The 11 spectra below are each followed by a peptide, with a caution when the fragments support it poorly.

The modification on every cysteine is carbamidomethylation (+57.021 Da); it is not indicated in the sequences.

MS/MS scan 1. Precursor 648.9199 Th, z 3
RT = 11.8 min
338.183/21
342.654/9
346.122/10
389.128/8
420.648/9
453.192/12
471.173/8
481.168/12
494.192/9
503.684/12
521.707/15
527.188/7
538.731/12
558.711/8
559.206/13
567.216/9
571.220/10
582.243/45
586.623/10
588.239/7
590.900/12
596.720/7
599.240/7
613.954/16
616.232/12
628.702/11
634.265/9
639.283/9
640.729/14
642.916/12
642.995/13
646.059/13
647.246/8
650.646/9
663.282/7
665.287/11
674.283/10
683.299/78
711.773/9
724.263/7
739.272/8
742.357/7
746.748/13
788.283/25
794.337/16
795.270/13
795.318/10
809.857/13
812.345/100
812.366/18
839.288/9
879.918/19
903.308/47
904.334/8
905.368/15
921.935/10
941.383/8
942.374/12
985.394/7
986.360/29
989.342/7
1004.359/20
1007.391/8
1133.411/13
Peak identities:
ion	m/z
y2	338.18
int DTE	346.12
int DSEG	389.13
y4	582.24
a5	588.24
b5	616.23
precursor-H2O 3+	642.92
y5-H2O	665.29
y5	683.30
b7	788.28
y6-H2O	794.34
b14-H2O 2+	795.27
y6-NH3	795.32
y6	812.35
b8	903.31
y7	941.38
b9-H2O	986.36
b9	1004.36
b10	1133.41
Peptide matches:
1. FHDSEGDDTEETEDYR (0.99)
Bonds covered: 8 of 15; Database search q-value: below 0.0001; Protein: Bcl-2-associated transcription factor 1 (Bclaf1, Q8K019); Precursor neutral mass: 1943.738 Da; Residues the ladder does not order: F1-E5, G6-D7, E13-D14, Y15-R16

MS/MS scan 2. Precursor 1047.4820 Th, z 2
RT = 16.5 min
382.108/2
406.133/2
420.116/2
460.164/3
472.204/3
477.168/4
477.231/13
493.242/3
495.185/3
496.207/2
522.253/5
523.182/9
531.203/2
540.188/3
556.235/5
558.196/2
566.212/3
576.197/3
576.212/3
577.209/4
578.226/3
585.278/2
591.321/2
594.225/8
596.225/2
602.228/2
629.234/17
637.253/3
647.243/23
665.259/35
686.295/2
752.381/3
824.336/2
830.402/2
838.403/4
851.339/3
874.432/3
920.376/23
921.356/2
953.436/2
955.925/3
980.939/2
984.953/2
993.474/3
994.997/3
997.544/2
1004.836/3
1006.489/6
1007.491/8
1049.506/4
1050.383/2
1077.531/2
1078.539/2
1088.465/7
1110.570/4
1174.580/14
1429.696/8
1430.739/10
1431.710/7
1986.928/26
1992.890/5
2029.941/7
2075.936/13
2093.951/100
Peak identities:
ion	m/z
y4	477.23
a5	495.19
b5	523.18
b6-H2O	576.21
b6	594.23
b7-H2O	647.24
b7	665.26
y7	838.40
b10	920.38
y19 2+	953.44
y9	1006.49
y9 13C	1007.49
y10	1077.53
y10 13C	1078.54
b12	1088.47
y11	1174.58
y14	1429.70
precursor	2093.95
Peptide matches:
1. STCSSAAPSAPAPAM(+15.99)TISENK (0.90)
Bonds covered: 9 of 20; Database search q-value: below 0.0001; Protein: Cytospin-A (Specc1l, Q2KN98); Precursor neutral mass: 2092.949 Da; Residues the ladder does not order: S1-T2, C3-S5, P8-A10, P13-A14, M15-I17, S18-K21

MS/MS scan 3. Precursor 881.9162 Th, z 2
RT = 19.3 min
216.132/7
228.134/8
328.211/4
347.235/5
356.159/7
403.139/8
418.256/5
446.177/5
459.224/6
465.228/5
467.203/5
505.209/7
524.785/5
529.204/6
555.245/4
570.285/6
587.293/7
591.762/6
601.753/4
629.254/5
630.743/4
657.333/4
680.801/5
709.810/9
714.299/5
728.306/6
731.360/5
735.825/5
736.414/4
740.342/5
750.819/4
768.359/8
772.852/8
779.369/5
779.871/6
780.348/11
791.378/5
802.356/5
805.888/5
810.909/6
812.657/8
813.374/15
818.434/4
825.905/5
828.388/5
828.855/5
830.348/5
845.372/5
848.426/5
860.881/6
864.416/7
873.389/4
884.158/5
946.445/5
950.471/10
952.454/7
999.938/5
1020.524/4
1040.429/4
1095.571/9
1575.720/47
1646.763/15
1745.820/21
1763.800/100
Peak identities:
ion	m/z
b2	228.13
y3	347.24
b5	570.29
y13-H2O 2+	709.81
y14 2+	768.36
b7	813.37
precursor-NH3 2+	873.39
y9	950.47
y15-NH3	1646.76
Peptide matches:
1. VQVQDNEGCSVEATVK (0.90)
Bonds covered: 4 of 15; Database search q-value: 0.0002; Protein: Filamin-A (Flna, Q8BTM8); Precursor neutral mass: 1761.818 Da; Residues the ladder does not order: V1-Q2, V3-D5, N6-E7, G8-A13, T14-K16

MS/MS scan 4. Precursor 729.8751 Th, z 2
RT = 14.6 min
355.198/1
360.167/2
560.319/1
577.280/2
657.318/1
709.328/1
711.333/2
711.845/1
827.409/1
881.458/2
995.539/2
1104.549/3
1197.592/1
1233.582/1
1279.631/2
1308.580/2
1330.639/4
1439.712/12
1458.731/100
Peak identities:
ion	m/z
b3	355.20
y5	577.28
y12-NH3 2+	657.32
b9	995.54
y10	1104.55
b11	1197.59
y11	1233.58
y12	1330.64
precursor	1458.73
Peptide matches:
1. KPEPSTLEISDDK (0.90)
Bonds covered: 6 of 12; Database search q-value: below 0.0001; Protein: OTU domain-containing protein 4 (Otud4, B2RRE7); Precursor neutral mass: 1457.736 Da; Residues the ladder does not order: P4-E8, S10-D11, D12-K13

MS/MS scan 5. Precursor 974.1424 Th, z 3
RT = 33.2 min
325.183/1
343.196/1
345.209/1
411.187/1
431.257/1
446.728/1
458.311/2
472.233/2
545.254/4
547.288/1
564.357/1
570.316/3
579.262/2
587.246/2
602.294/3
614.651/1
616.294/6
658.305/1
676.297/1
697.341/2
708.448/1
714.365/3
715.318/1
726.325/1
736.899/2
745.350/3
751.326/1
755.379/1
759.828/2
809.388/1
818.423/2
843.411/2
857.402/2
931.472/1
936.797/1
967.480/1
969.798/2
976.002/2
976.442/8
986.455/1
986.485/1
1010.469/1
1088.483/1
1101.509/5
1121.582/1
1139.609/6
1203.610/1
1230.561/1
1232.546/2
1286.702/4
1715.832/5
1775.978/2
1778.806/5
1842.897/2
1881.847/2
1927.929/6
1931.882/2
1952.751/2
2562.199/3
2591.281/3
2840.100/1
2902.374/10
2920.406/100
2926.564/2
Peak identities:
ion	m/z
y4	458.31
y10 2+	570.32
y6	708.45
y13 2+	736.90
b13-NH3 2+	759.83
y14 2+	818.42
y19 2+	1121.58
y10	1139.61
y11	1286.70
b22	2562.20
precursor	2920.41
Peptide matches:
1. NSEGQYHCPVLYSVFTDNTHIVAIR (0.90)
Bonds covered: 8 of 24; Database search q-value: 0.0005; Protein: RING-type E3 ubiquitin-protein ligase PPIL2 (Ppil2, Q9D787); Precursor neutral mass: 2919.405 Da; Residues the ladder does not order: N1-Y6, H7-L11, S13-V14, T16-T19, H20-I21, A23-R25

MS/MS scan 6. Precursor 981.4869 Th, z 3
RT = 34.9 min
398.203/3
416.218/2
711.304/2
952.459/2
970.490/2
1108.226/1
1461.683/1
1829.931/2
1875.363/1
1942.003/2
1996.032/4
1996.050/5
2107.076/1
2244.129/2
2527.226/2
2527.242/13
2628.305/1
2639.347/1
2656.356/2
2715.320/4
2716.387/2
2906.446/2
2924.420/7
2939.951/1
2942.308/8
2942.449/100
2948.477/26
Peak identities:
ion	m/z
b4-H2O	398.20
b4	416.22
y17	1829.93
y20	2244.13
y23	2527.23
y24	2628.31
y25	2715.32
precursor	2942.45
Peptide matches:
1. LNSTPDADWLQLKPLAGTDDSVVSEDR (0.60)
Precursor neutral mass: 2941.439 Da

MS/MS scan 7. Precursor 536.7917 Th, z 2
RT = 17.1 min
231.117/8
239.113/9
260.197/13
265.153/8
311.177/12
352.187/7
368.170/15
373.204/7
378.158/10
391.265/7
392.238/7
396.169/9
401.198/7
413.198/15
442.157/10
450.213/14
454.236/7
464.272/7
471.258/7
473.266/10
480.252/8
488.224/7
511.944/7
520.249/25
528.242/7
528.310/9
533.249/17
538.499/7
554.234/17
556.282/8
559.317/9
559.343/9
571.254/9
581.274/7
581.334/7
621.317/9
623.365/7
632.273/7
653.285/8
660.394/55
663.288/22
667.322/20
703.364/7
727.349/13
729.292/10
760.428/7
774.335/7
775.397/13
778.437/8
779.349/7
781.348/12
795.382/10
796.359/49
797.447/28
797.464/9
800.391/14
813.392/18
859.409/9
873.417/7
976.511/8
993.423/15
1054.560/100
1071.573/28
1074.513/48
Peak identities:
ion	m/z
y2	260.20
b3-NH3	396.17
b3	413.20
b5-NH3	554.23
y5	559.34
b5	571.25
y6	660.39
b6-NH3	667.32
b7-H2O	795.38
b7-NH3	796.36
y7	797.45
b7	813.39
Peptide matches:
1. QFHTGIEIK (0.99)
Bonds covered: 5 of 8; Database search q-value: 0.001; Protein: Protein argonaute-2 (Ago2, Q8CJG0); Precursor neutral mass: 1071.569 Da; Residues the ladder does not order: Q1-F2, I6-E7, I8-K9

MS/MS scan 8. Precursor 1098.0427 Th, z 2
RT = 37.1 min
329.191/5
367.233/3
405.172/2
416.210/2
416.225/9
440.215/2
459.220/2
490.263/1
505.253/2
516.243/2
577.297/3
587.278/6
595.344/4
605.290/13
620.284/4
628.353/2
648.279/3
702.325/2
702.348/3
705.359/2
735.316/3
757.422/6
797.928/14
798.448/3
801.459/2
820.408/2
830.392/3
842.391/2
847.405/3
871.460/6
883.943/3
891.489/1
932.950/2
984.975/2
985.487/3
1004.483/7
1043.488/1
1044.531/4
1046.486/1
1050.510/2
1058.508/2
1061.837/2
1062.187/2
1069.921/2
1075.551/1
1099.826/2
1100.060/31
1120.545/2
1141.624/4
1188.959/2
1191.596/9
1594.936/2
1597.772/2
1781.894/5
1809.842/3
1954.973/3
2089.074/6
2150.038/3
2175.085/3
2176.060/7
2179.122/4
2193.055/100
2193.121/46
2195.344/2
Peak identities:
ion	m/z
y3	329.19
y4	416.23
y12-H2O 2+	587.28
a6	620.28
b6	648.28
y7	705.36
b7	735.32
b8-H2O	830.39
b10	1004.48
y11	1120.55
y12	1191.60
Peptide matches:
1. GWAGEFSLGVAAQSEAAFSPGR (0.90)
Bonds covered: 7 of 21; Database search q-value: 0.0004; Protein: 182 kDa tankyrase-1-binding protein (Tnks1bp1, P58871); Precursor neutral mass: 2194.071 Da; Residues the ladder does not order: G1-F6, L8-V10, A12-E15, A16-F18, P20-R22

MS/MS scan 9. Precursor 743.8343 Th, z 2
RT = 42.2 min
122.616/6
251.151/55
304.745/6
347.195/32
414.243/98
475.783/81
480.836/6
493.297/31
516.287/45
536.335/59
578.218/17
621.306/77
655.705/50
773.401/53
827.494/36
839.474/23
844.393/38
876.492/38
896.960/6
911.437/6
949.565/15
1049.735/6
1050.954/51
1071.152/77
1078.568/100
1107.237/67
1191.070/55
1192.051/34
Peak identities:
ion	m/z
b2	251.15
y5	621.31
Peptide matches:
1. IHGWDPCMSEVR (0.60)
Precursor neutral mass: 1485.654 Da

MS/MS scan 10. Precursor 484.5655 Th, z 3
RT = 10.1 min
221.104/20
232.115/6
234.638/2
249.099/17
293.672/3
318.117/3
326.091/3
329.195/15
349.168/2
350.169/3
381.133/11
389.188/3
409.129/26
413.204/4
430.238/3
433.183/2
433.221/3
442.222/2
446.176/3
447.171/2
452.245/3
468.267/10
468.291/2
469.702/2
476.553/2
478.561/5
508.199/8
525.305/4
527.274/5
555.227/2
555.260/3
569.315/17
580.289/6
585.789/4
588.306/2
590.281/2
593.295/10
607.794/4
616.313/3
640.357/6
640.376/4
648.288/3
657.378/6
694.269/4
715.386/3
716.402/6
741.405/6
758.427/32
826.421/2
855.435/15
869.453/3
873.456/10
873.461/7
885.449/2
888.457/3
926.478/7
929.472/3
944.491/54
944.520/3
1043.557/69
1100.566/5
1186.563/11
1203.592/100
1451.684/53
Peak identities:
ion	m/z
a2	221.10
y4-NH3 2+	234.64
b2	249.10
y5 2+	293.67
y3	329.20
a3	381.13
b3	409.13
int TATR	430.24
y4-NH3	468.27
precursor-H2O 3+	478.56
b4	508.20
y5-NH3	569.32
y11-H2O 2+	593.30
y6-NH3	640.36
y6	657.38
b6	694.27
y7-NH3	741.41
y7	758.43
y8-H2O	855.44
y8	873.46
y9-H2O	926.48
y9	944.49
y10	1043.56
y11-NH3	1186.56
y11	1203.59
precursor	1451.68
Peptide matches:
1. (-17.03)-QHCVADTATRPGR (0.99)
Bonds covered: 8 of 12; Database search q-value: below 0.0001; Protein: Prolyl 3-hydroxylase 3 (P3h3, Q8CG70); Precursor neutral mass: 1450.675 Da; Residues the ladder does not order: Q1-H2, T9-R10, P11-R13

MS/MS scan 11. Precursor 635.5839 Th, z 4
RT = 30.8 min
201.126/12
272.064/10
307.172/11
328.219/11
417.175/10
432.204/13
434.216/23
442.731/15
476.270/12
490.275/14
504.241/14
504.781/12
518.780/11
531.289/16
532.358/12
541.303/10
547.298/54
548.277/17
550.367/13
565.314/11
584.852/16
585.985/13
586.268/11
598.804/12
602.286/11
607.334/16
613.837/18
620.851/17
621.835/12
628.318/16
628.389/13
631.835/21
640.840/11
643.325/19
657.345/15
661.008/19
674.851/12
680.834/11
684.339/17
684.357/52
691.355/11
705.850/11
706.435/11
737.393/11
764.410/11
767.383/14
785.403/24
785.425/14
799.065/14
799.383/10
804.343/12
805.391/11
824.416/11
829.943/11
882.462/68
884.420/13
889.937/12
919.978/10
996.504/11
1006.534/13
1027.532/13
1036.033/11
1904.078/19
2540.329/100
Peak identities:
ion	m/z
y3	434.22
b11-H2O 2+	531.29
y4	547.30
b12 2+	613.84
y17 3+	643.33
y11 2+	657.35
y5	684.36
y6-H2O	767.38
y6	785.40
y7	882.46
b18-NH3 2+	919.98
y8	996.50
Peptide matches:
1. KLDLAASAAHTFFVANPTHLQMR (0.90)
Bonds covered: 8 of 22; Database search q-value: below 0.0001; Protein: Prolyl 3-hydroxylase 3 (P3h3, Q8CG70); Precursor neutral mass: 2538.306 Da; Residues the ladder does not order: K1-A6, S7-F12, F13-A15, Q21-R23

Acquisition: The sample was obtained from Mus musculus. Sample details: material: bone marrow myeloma cells; treatment: immunoprecipitation with anti-YBX1 antibody; extract: YBX1 immunoprecipitate, in-gel trypsin digest. Protein digestion was performed with trypsin. The spectra come from Q Exactive HF, and fragmentation was by CID.